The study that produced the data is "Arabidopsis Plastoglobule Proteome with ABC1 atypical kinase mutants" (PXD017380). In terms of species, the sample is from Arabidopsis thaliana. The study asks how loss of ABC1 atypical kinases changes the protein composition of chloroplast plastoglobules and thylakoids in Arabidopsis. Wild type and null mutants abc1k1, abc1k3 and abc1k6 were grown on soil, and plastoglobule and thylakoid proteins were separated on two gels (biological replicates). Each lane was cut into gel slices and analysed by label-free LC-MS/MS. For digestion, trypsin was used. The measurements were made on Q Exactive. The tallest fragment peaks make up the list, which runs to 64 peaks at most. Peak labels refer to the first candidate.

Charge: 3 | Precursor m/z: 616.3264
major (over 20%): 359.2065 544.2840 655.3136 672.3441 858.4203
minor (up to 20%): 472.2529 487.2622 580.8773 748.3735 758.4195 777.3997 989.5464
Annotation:
y3 +PSR	359.2065
y4 +Q	487.2622
y5 +G	544.2840
y6 +Q	672.3441
y7 +W	858.4203
b8	989.5464
y6-NH3	655.3136
internal PNLF	472.2529
Best candidate: LKPNLFEFWQGQPSR - probable, 90%
Mods: none | Molecular formula: C87H127N23O22 | Matched intensity: 88%